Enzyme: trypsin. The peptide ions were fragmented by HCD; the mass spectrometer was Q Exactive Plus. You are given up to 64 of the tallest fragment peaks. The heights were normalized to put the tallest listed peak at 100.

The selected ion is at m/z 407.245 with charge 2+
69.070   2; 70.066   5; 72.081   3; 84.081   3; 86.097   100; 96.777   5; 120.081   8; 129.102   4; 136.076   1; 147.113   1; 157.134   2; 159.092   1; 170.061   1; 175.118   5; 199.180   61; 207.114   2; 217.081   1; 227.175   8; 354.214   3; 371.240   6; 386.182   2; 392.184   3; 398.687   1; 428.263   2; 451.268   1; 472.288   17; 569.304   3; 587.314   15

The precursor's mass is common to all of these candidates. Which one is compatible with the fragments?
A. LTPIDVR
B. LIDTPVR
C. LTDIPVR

Answer: B
Ion types: b and y; matched: 1 for A, 5 for B and 2 for C.

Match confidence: very strong, 98%
Ions assigned: 175.118 (y1 +R), 371.240 (y3 +PV), 472.288 (y4 +T), 587.314 (y5 +D), 227.175 (b2 +LI), 354.214 (y3-NH3), 569.304 (y5-H2O), 199.180 (a2), 217.081 (int DT), 70.066 (imm(P)), 72.081 (imm(V)), 86.097 (imm(L/I))